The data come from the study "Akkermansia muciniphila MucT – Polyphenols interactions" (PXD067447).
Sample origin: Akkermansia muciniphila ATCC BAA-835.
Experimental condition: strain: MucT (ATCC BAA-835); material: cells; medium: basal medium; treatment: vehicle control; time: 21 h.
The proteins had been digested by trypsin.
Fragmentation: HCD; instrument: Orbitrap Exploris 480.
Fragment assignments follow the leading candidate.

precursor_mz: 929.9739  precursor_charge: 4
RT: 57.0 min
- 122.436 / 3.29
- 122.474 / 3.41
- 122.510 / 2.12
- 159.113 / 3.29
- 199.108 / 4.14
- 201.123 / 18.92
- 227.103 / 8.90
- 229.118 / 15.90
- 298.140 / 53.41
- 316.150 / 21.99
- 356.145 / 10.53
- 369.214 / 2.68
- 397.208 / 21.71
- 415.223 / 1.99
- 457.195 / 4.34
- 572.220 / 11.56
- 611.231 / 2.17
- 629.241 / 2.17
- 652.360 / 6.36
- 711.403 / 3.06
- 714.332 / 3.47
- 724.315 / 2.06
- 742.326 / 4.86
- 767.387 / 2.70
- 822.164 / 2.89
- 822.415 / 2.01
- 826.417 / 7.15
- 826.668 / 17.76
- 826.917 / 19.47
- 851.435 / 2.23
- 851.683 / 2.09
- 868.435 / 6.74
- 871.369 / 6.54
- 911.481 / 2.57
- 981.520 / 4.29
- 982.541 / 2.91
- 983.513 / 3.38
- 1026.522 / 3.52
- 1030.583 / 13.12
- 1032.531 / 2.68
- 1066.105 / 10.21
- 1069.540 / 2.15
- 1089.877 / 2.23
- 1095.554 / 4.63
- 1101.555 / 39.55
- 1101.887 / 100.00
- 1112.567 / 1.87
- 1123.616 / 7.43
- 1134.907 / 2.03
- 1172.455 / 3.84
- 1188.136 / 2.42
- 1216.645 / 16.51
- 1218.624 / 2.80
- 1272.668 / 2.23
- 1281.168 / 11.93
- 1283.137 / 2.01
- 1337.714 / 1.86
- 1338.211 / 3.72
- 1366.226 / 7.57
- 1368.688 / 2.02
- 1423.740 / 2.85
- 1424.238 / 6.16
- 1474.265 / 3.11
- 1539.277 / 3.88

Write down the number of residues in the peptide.
Its length is 33 residues.

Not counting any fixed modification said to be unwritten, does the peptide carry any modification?
No, there is none to report.

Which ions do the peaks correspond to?
y5+ (652.360), y6+ (767.387), y7+ (868.435), y8+ (981.520), y9+ (1112.567), y11+ (1368.688), y17++ (1030.583), y18++ (1066.105), y19++ (1123.616), y20++ (1188.136), y21++ (1216.645), y22++ (1281.168), y23++ (1337.714), y24++ (1366.226), y25++ (1423.740), y26++ (1474.265), y29+++ (1101.555), b2+ (229.118), b3+ (316.150), b4+ (415.223), y9-NH3+ (1095.554), y22-NH3++ (1272.668), b3-H2O+ (298.140), b4-H2O+ (397.208), a2+ (201.123), internal PE-CO (199.108), internal PE (227.103), internal PEE (356.145), internal PEET (457.195), internal PEETD (572.220), internal PEETDG (629.241), y29+++ 13C (1101.887), y23++ 13C (1338.211), y25++ 13C (1424.238)

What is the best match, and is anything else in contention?
DLSVPEETDGLEGEDAPIIRLVQQMLTDAFKMR - 0.99

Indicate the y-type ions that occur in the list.
y5, y6, y7, y8, y9, y11, y17, y18, y19, y20, y21, y22, y23, y24, y25, y26 and y29.

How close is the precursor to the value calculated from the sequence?
Calculated m/z 929.9682 implies an error of +6.1 ppm.